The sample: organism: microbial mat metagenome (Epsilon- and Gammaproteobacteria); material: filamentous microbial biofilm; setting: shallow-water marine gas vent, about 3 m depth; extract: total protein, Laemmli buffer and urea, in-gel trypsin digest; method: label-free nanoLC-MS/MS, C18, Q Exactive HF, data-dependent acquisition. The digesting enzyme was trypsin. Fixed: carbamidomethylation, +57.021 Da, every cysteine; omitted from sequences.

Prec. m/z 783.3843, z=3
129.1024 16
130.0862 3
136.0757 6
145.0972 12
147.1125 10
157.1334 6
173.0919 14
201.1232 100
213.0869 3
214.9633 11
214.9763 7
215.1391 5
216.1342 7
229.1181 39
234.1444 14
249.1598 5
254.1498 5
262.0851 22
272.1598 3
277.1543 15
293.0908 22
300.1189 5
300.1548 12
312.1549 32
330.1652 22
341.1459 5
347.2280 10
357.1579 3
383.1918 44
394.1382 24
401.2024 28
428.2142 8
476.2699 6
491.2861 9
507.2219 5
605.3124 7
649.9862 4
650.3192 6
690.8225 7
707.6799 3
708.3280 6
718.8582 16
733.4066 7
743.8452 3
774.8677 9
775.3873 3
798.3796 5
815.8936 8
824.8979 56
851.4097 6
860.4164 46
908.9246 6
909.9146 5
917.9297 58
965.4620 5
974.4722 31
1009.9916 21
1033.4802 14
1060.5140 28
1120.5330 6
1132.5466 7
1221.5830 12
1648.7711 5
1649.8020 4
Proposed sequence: DITAIDAPDSKTEEEKEEISK
Confidence: 99%
Modified residues: none; Formula: C98H162N24O42; Matched intensity: 76%; Cleavages seen: 16 of 20; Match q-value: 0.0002; Measured neutral mass: 2347.131 Da
Assignments: y1-H2O (129.10) | y1-NH3 (130.09) | internal TA-CO (145.10) | y1 (147.11) | internal TA (173.09) | a2 (201.12) | internal PD (213.09) | internal IT (215.14) | y2-H2O (216.13) | b2 (229.12) | y2 (234.14) | internal PDS (300.12) | internal AID (300.15) | b3-H2O (312.15) | b3 (330.17) | y3 (347.23) | b4-H2O (383.19) | b4 (401.20) | internal PDSK (428.21) | y4 (476.27) | y5 (605.31) | y12²⁺ (718.86) | y6 (733.41) | b14²⁺ (743.85) | y14-H2O²⁺ (815.89) | y14²⁺ (824.90) | y15-H2O²⁺ (851.41) | y15²⁺ (860.42) | y16-H2O²⁺ (908.92) | y16²⁺ (917.93) | y17-H2O²⁺ (965.46) | y17²⁺ (974.47) | y18²⁺ (1009.99) | y19²⁺ (1060.51) | y9 (1120.53) | y10 (1221.58)